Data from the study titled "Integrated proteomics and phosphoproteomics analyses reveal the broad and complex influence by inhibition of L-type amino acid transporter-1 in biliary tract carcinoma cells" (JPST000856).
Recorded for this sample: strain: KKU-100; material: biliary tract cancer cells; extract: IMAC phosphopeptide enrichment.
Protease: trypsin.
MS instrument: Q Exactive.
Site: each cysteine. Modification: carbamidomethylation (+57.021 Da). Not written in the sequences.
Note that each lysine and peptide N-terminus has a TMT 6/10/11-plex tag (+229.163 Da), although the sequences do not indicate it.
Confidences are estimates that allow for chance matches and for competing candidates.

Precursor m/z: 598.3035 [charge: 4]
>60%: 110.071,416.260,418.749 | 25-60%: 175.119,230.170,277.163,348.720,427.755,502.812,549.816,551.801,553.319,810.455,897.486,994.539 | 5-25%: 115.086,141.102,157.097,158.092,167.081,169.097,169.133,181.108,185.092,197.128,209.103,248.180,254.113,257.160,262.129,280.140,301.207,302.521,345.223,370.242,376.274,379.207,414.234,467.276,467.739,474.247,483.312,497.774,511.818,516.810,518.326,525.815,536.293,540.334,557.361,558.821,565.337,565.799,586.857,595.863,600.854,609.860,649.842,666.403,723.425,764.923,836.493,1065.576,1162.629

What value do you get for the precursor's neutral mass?
2389.185 Da = 4 × (m/z − 1.00728).

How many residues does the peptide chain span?
21 amino acid residues.

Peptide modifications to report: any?
Yes, it carries phosphorylation on S3 and phosphorylation on S7.

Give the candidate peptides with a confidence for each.
  ALS[Phospho]GRAS[Phospho]PVPAPSSGLHAAVR | almost certain

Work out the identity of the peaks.
110.071	immonium H
141.102	internal-PA-CO
157.097	internal-PS-CO
158.092	y1-NH3+
167.081	internal-PS-H2O
169.097	internal-PA
169.133	internal-PV-CO
175.119	y1+
181.108	internal-HA-CO
185.092	internal-PS
197.128	internal-PV
209.103	internal-HA
230.170	tag ion
257.160	y2-NH3+
277.163	y5++
280.140	internal-HAA
301.207	b1+
345.223	y3+
348.720	b5-H3PO4++
379.207	internal-GLHA
416.260	y4+
467.739	b7-H3PO4++
483.312	b3-H3PO4+
497.774	y10++
536.293	y5-NH3+
540.334	b4-H3PO4+
553.319	y5+
565.799	b9-H3PO4++
649.842	b11-H3PO4++
666.403	y6+
723.425	y7+
810.455	y8+
897.486	y9+
994.539	y10+
1065.576	y11+
1162.629	y12+

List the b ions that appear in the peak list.
b1.